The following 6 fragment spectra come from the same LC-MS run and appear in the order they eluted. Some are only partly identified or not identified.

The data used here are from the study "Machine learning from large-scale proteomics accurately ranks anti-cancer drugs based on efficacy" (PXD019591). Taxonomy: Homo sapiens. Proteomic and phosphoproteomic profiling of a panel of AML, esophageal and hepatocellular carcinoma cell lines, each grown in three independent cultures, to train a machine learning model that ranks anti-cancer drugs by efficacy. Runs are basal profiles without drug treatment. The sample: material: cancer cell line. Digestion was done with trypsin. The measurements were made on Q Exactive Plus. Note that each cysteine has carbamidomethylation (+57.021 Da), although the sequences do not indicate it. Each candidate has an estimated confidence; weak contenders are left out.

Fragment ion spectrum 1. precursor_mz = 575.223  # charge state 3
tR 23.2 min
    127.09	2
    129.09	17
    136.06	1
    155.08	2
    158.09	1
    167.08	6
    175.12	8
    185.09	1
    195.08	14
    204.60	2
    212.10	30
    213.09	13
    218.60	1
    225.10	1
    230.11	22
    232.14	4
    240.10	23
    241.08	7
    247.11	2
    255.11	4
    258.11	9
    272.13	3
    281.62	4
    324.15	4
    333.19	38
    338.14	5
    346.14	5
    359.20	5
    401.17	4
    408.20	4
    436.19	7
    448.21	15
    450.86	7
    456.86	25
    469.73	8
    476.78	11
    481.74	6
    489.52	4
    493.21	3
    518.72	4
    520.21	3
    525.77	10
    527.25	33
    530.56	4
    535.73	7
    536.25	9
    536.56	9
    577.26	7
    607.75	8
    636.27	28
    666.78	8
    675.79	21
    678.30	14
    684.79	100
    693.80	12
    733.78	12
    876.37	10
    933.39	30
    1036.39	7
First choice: QEPGGSHGS[Phospho]ETEDTGR (0.98)
Monoisotopic mass: 1722.6483 Da | Share of listed intensity explained: 60%
Peak identities:
ion	m/z
int. PG-CO	127.09
int. PG	155.08
y1-NH3	158.09
y1	175.12
int. PGG	212.10
int. SH	225.10
a2	230.11
y2	232.14
b2-H2O	240.10
b2-NH3	241.08
b2	258.11
y3	333.19
b7-H2O^2+	338.14
int. PGGSH	436.19
y4	448.21
y14^3+	489.52
int. PGGSHG	493.21
y10-H3PO4^2+	535.73
y5	577.26
y12-H3PO4^2+	607.75
y13-H3PO4^2+	636.27
y6	678.30
y14-H3PO4^2+	684.79
y14^2+	733.78
y8-H3PO4	876.37
y9-H3PO4	933.39

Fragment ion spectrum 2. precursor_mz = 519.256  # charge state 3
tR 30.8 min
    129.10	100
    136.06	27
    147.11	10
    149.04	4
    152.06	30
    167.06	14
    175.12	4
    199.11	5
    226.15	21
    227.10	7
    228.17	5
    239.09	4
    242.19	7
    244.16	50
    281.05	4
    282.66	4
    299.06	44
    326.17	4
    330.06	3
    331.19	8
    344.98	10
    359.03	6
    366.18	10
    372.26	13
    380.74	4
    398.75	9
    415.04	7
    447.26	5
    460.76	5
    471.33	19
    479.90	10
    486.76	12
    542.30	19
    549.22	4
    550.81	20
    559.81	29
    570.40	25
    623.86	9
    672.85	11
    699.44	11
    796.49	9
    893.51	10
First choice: IKS[Phospho]S[Phospho]PSPEVVKPK (0.40); or IKSS[Phospho]PS[Phospho]PEVVKPK (0.40); or IKS[Phospho]SPS[Phospho]PEVVKPK (0.20)
Positional isomers that this scan does not fully resolve.
Peak identities under the best match:
ion	m/z
y1-H2O	129.10
y1	147.11
y2-H2O	226.15
b2	242.19
y2	244.16
int. PEV	326.17
y3	372.26
y7^2+	398.75
y4	471.33
y5	570.40
y12-H3PO4^2+	672.85
y6	699.44
y7	796.49

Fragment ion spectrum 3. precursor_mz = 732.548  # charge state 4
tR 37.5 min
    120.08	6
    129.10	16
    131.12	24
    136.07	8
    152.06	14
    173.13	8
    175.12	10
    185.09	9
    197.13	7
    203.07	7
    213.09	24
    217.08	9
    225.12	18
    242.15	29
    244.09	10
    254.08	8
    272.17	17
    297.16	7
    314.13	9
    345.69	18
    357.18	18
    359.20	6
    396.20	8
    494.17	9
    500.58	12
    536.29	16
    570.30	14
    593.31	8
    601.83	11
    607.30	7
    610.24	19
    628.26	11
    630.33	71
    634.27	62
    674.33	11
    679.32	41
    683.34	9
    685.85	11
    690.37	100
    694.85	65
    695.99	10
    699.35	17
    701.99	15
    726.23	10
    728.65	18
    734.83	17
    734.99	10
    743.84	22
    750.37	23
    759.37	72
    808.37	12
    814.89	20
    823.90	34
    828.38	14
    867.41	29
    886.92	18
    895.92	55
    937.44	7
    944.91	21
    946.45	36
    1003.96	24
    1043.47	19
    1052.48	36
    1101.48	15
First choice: LQDS[Phospho]SDPDTGSEEEGSSRLS[Phospho]PPHSPR (0.40); or LQDSS[Phospho]DPDTGSEEEGSSRLS[Phospho]PPHSPR (0.25); or LQDS[Phospho]SDPDTGSEEEGSS[Phospho]RLSPPHSPR (0.15); or LQDSS[Phospho]DPDTGSEEEGSS[Phospho]RLSPPHSPR (0.10)
Positional isomers that this scan does not fully resolve.
Peak identities under the best match:
ion	m/z
y1	175.12
int. SD	203.07
int. DP	213.09
int. DT	217.08
b2-NH3	225.12
b2	242.15
int. QD	244.09
y2	272.17
y5^2+	297.16
int. PDT	314.13
y6^2+	345.69
b3	357.18
y3	359.20
y5	593.31
y11-H3PO4^2+	601.83
y10^2+	607.30
b6-H3PO4	628.26
y12-H3PO4^2+	630.33
y12^2+	679.32
y6	690.37
y13-H3PO4^2+	694.85
b6	726.23
y13-H2O^2+	734.83
y13^2+	743.84
y14-H3PO4^2+	759.37
y14^2+	808.37
y15-H3PO4^2+	823.90
y16-H3PO4^2+	867.41
y17-H3PO4^2+	895.92
y17^2+	944.91
y18-H3PO4^2+	946.45
y19-H3PO4^2+	1003.96
y20-H3PO4^2+	1052.48
y20^2+	1101.48

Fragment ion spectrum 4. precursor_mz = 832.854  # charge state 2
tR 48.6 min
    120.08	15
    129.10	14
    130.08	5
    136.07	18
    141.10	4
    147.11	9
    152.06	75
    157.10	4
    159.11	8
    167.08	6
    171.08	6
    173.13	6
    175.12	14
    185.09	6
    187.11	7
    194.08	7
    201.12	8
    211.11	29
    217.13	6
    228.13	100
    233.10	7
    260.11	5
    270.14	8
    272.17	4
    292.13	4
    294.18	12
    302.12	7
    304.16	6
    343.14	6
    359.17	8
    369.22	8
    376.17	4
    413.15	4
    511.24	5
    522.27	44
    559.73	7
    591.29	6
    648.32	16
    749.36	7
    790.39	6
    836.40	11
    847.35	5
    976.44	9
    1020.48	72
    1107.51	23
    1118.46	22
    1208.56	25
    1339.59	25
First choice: VQMTSPSSTGS[Phospho]PMFK (0.99)
Monoisotopic mass: 1663.6987 Da | Share of listed intensity explained: 69%
Peak identities:
ion	m/z
immonium F	120.08
y1-H2O	129.10
y1	147.11
int. SP-CO	157.10
int. SP-H2O	167.08
int. SP	185.09
b2-NH3	211.11
b2	228.13
int. MT	233.10
int. QM	260.11
y2	294.18
b3	359.17
int. PMF	376.17
y4	522.27
y10^2+	559.73
y5-H3PO4	591.29
y6-H3PO4	648.32
y7-H3PO4	749.36
y8-H3PO4	836.40
y7	847.35
b10	976.44
y10-H3PO4	1020.48
y11-H3PO4	1107.51
y10	1118.46
y12-H3PO4	1208.56
y13-H3PO4	1339.59

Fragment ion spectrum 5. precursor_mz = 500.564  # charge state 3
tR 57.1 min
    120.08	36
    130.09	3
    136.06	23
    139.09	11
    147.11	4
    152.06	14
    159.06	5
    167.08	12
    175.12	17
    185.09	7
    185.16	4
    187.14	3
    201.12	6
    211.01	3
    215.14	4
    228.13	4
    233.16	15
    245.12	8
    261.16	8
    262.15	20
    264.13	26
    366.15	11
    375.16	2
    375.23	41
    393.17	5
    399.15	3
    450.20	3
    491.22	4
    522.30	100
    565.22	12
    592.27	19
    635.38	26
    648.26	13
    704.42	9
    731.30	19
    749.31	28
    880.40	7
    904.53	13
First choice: S[Phospho]PPEGDTTLFLSR (0.98)
Monoisotopic mass: 1498.6705 Da | Share of listed intensity explained: 64%
Peak identities:
ion	m/z
immonium F	120.08
b2-H3PO4	167.08
y1	175.12
int. TL-CO	187.14
int. LS	201.12
int. TL	215.14
int. LF-CO	233.16
y2-NH3	245.12
int. LF	261.16
y2	262.15
b3-H3PO4	264.13
y3	375.23
b4-H3PO4	393.17
int. PEGD	399.15
b5-H3PO4	450.20
y4	522.30
b6-H3PO4	565.22
y5	635.38
b9-H3PO4	880.40

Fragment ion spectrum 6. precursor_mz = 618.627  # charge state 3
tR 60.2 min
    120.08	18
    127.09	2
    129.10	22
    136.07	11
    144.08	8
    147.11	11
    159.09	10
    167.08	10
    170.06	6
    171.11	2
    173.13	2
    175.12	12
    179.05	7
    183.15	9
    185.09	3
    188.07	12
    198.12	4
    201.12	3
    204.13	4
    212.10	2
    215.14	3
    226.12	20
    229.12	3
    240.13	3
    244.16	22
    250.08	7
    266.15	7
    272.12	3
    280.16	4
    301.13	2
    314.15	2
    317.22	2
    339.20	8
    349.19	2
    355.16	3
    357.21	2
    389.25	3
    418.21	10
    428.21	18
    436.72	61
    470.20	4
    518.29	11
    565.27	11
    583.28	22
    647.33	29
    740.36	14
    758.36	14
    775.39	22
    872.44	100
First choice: SSPLS[Phospho]FPSVPQEETLR (0.60); or SSPLSFPS[Phospho]VPQEETLR (0.15); or SS[Phospho]PLSFPSVPQEETLR (0.05)
Positional isomers that this scan does not fully resolve.
Peak identities under the best match:
ion	m/z
immonium F	120.08
int. SP-H2O	167.08
y1	175.12
int. SP	185.09
int. PQ-CO	198.12
int. TL	215.14
int. PQ	226.12
b3	272.12
int. PQE	355.16
y3	389.25
y7-NH3^2+	428.21
y7^2+	436.72
y4	518.29
y5	647.33
y6-NH3	758.36
y6	775.39
y7	872.44